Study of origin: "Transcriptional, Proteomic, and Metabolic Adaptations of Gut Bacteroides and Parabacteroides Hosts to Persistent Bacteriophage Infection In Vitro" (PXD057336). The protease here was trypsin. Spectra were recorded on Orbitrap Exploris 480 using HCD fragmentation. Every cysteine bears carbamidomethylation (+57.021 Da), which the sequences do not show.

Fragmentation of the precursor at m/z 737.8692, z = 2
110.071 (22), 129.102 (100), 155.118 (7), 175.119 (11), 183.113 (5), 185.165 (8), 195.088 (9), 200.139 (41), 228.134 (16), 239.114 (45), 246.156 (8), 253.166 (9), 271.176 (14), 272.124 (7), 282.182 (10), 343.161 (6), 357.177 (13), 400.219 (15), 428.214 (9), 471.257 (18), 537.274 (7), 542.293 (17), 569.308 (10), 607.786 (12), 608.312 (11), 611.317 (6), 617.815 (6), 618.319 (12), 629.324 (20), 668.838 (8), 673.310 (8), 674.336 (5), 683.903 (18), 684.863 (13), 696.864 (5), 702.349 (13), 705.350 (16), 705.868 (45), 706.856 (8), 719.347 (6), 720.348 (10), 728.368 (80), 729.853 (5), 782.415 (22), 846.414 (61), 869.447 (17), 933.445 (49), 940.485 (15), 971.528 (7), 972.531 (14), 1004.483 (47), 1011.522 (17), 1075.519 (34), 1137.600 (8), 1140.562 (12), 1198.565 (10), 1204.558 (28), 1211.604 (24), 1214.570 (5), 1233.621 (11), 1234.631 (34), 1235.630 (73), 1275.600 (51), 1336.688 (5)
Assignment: AKAEAASPLM(ox)NEAR (firm)
Modifications: oxidation on M10 | Formula: C60H103N19O22S | Intensity explained: 49% | Cleavages seen: 9 of 13 | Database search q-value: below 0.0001 | Precursor neutral mass: 1473.724 Da | Order taken from the database: P8-E12
Matched peaks:
175.12	y_1
183.11	b_2-NH3
200.14	b_2
246.16	y_2
253.17	b_3-H2O
271.18	b_3
272.12	internal-AEA
343.16	internal-AEAA
400.22	b_4
471.26	b_5
542.29	b_6
611.32	b_7-H2O
629.32	b_7
702.35	y_13^2
705.87	precursor-CH4SO^2
782.42	y_7-CH4SO
846.41	y_7
869.45	y_8-CH4SO
933.45	y_8
940.49	y_9-CH4SO
1004.48	y_9
1011.52	y_10-CH4SO
1075.52	y_10
1140.56	y_11-CH4SO
1204.56	y_11
1211.60	y_12-CH4SO
1275.60	y_12